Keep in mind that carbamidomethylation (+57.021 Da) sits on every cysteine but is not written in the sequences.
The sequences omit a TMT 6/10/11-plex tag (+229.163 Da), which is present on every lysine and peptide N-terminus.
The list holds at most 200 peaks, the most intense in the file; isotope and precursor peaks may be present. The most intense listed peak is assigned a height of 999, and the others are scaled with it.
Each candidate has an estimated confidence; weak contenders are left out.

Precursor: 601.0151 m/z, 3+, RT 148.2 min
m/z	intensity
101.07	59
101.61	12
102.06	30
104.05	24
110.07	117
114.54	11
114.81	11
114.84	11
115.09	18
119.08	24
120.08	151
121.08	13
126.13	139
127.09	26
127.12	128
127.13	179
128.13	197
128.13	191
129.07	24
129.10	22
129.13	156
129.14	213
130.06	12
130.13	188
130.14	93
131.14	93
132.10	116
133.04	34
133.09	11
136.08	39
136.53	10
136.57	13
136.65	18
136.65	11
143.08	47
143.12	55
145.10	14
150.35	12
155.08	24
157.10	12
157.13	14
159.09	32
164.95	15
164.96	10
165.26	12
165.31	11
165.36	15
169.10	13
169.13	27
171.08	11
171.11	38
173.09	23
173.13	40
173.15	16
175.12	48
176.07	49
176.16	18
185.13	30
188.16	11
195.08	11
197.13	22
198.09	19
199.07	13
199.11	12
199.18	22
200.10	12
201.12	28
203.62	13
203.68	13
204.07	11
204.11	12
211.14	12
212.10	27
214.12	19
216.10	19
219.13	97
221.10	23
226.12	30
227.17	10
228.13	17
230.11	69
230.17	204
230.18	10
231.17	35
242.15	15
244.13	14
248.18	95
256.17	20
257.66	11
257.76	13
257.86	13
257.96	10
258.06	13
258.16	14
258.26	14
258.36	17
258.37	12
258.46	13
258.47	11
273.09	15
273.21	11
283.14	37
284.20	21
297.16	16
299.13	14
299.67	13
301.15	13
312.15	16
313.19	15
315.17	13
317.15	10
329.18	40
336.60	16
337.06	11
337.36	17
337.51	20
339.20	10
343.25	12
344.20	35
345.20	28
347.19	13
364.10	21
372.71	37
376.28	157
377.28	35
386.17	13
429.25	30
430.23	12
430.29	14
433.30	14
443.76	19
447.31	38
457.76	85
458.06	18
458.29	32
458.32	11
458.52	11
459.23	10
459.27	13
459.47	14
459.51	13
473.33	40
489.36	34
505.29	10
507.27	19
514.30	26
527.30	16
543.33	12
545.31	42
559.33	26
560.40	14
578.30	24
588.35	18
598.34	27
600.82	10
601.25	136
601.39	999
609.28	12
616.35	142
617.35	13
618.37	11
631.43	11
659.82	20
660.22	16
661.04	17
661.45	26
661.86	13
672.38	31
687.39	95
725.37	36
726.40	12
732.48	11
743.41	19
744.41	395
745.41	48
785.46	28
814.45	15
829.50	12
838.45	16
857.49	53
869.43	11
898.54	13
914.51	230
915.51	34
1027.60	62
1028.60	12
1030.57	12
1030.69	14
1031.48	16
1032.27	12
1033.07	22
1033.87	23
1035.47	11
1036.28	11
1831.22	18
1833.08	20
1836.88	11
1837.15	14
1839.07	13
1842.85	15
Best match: DLSAAGIGLLAAATQSL
Assignment confidence: 99%
Monoisotopic mass: 1800.0196 Da
Bonds covered: 10 of 16
Observed mass: 1800.023 Da
Stretches of unproven order: D1-S3, L10-T14
Explained peaks: b6+ (744.41), b8+ (914.51), reporter (129.14), intact tag (230.17), reporter (128.13), reporter (128.13), reporter (130.13), reporter (127.13), reporter (129.13), b4+ (616.35), reporter (126.13), reporter (127.12), y1+ (132.10), y2+ (219.13), b5+ (687.39), reporter (130.14), reporter (131.14), internal SAA (230.11), b9+ (1027.60), Q immonium (101.07), b7+ (857.49), b6+ M+1 (745.41), b3+ (545.31), y3-H2O+ (329.18), internal ATQ-H2O (283.14), intact tag M+1 (231.17), internal AAT-H2O (226.12), y2-H2O+ (201.12), b4-H2O+ (598.34), internal SAA-H2O (212.10), internal IGL (284.20), internal LAA (256.17), internal AAA (214.12), a4+ (588.35), internal GIG (228.13), b3-H2O+ (527.30), internal AGI (242.15), internal AAGI (313.19), internal TQS-H2O (299.13), internal AAT (244.13), a2+ (430.29), b4+ M+1 (617.35), internal ATQ (301.15), internal AAAT (315.17), y3+ (347.19), b6-H2O+ (726.40), internal AAG (200.10), b9+ M+1 (1028.60), a7+ (829.50), y4-H2O+ (430.23), internal TQS (317.15)

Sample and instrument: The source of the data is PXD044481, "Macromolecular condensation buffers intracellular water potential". This sample is of Mus musculus origin. Sample conditions: material: primary lung fibroblasts; tmt channels: control, hypoosmotic, hyperosmotic, low temperature, high temperature (duplicates) mixed in one run. Proteolysis: trypsin. These are HCD spectra acquired on Q Exactive.